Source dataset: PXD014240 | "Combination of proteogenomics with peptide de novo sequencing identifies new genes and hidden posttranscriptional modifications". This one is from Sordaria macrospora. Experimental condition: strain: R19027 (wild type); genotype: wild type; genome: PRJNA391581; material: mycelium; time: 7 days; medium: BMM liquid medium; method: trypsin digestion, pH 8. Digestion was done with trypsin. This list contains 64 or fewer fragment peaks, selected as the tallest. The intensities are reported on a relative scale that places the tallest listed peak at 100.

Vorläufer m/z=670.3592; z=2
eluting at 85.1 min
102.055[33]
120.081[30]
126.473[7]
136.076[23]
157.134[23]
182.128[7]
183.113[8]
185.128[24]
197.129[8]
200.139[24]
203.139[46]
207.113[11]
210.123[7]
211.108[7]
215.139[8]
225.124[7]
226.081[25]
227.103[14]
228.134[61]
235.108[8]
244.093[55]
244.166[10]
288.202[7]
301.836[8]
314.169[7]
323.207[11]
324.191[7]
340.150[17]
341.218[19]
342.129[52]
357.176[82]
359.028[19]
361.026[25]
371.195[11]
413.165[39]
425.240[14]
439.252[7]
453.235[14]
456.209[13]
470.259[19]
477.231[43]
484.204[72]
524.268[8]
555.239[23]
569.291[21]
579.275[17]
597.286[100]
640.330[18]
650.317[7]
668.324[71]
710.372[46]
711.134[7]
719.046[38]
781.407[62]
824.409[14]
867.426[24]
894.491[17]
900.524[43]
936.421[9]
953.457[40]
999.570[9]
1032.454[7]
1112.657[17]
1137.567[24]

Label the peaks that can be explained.
b(6)	597.286
internal LNE	357.176
internal PEDAA	484.204
b(7)	668.324
b(8)	781.407
internal PED	342.129
y(2)	203.139
internal APED	413.165
imm(E)	102.055
b(11)	1137.567
b(2)	185.128
a(2)	157.134
a(6)	569.291
internal ILN	341.218
internal ILNE	470.259
a(7)	640.330
b(9)	894.491
b(6)-H2O	579.275
internal DAAI	371.195
b(7)-H2O	650.317
y(3)-H2O	314.169

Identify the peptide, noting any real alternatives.
  IAPEDAAILNELA: 0.99